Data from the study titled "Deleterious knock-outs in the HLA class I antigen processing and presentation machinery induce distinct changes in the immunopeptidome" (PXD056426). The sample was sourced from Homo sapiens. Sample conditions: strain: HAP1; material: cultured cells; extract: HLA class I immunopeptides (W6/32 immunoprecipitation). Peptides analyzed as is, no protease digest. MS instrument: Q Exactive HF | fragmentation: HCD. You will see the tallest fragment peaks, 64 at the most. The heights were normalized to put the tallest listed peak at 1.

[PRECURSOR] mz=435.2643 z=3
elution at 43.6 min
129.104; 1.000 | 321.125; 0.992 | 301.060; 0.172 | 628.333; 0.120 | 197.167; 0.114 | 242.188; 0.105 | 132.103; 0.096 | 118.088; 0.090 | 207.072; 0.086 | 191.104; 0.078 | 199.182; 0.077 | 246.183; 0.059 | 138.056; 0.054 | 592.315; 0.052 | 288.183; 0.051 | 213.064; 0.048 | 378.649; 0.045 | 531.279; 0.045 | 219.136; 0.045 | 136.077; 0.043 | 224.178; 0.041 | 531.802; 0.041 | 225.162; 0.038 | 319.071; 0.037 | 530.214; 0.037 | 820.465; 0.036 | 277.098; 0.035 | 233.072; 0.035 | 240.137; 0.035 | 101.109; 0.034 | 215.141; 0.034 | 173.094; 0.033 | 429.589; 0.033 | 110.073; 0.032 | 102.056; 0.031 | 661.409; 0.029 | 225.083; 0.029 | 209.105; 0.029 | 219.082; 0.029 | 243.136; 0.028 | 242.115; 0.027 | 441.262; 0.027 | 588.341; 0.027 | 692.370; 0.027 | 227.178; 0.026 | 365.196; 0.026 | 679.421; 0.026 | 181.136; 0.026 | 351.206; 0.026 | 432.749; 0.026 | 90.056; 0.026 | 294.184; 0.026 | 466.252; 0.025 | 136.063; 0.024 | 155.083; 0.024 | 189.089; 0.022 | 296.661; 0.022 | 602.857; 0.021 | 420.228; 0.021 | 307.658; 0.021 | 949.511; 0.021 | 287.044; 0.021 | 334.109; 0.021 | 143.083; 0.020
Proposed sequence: KIIEKDAM[Oxidation]IKV
Assignment confidence: 90%
PTMs: oxidation on M8
Monoisotopic mass: 1302.7581 Da
Precursor mass error: +9.9 ppm
Intensity explained: 13%
Cleavages seen: 7 of 10
Protein match: Angiomotin-like protein 1 (AMOTL1, Q8IY63)
Taxon: Homo sapiens
Order not fixed by the main ion series: D6-I9
Fragment matches: b2 = 242.188; y1 = 118.088; y2 = 246.183; b2-H2O = 224.178; y9++ = 531.802; b2-NH3 = 225.162; y7 = 820.465; a1 = 101.109; parent-NH3+++ = 429.589; imm E = 102.056; y10++ = 588.341; y6 = 692.370; y8-H2O++ = 466.252; y8 = 949.511